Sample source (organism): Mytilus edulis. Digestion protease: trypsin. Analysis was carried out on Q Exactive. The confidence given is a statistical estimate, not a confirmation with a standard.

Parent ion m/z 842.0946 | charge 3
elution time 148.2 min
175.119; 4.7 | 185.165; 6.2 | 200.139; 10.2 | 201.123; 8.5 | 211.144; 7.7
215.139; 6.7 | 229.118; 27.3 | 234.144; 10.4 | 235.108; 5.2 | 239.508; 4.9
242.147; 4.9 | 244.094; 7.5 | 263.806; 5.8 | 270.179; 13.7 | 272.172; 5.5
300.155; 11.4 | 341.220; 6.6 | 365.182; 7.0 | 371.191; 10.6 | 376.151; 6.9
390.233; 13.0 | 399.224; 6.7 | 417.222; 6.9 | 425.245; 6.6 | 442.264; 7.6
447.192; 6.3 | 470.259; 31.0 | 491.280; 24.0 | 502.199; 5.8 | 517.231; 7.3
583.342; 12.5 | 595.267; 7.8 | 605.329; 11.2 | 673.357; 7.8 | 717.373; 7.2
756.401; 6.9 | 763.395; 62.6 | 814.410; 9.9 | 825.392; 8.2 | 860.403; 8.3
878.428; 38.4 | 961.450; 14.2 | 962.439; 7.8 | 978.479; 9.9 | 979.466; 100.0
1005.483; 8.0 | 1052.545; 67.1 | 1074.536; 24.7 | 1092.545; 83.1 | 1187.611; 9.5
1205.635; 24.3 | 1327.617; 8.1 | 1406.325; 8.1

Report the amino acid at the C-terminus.
K = lysine.

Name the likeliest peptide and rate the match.
GIVEAINTTSM[Oxidation]WLLTDGTNTGVSK
Estimated probability: 0.99
Close rivals: none found

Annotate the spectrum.
internal VE-CO = 201.123; internal LT = 215.139; internal VE = 229.118; y2 = 234.144; b3 = 270.179; internal VEA = 300.155; y4 = 390.233; b4 = 399.224; a5 = 442.264; b5 = 470.259; y5 = 491.280; b6 = 583.342; y6 = 605.329; y8 = 763.395; y9-H2O = 860.403; y9 = 878.428; y10-H2O = 961.450; y10-NH3 = 962.439; y10 = 979.466; y11-H2O = 1074.536; y11 = 1092.545; y12-H2O = 1187.611; y12 = 1205.635

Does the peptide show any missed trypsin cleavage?
Missed sites: 0.